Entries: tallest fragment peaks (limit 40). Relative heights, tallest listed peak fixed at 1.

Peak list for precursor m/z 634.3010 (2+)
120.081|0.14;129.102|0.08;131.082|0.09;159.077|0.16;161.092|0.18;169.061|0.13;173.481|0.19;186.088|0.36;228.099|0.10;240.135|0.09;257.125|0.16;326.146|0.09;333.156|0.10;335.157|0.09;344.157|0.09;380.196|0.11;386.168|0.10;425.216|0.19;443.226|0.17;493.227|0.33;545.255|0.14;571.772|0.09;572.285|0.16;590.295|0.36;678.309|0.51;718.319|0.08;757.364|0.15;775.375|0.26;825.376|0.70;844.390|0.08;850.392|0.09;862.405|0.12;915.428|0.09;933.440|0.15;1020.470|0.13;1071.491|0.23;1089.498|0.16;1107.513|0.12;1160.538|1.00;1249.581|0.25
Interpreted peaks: y2 at 161.092 | y4 at 335.157 | y6 at 493.227 | y8 at 678.309 | y9 at 825.376 | b2 at 186.088 | b3 at 257.125 | b4 at 344.157 | b5 at 443.226 | b6 at 590.295 | b8 at 775.375 | b9 at 862.405 | b10 at 933.440 | b11 at 1020.470 | b12 at 1107.513 | b2-NH3 at 169.061 | b4-H2O at 326.146 | b5-H2O at 425.216 | b6-H2O at 572.285 | b8-H2O at 757.364 | b9-H2O at 844.390 | b10-H2O at 915.428 | b12-H2O at 1089.498 | b13-H2O at 1160.538 | int AS-CO at 131.082 | int AS at 159.077 | int FGQ at 333.156 | Imm-F at 120.081
Top candidate: GQASVFGQSASSAA, probability 99%
Modified residues: none
Elemental formula: C52H82N16O21
Theoretical neutral mass: 1266.5840 Da
Error: +2.7 ppm
Matched intensity: 80%
Backbone bonds with an ion: 10 of 13
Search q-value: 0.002
From protein: Nuclear pore complex protein Nup214 (NUP214, P35658)
Protein positions: 1727-1740
Protein's organism: Homo sapiens
Order taken from the database: G1-Q2, G7-Q8

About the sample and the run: organism=Homo sapiens. Recorded for this sample: run type: fraction series; strain: SK-N-MC expressing HLA-A*02:01; material: cells; health: Ewing sarcoma; treatment: untreated; extract: HLA class I peptides (bb7.2 immunoprecipitation); fraction: 3. No digest: the peptides were measured without adding a protease. Tandem mass spectra were obtained on Orbitrap Fusion.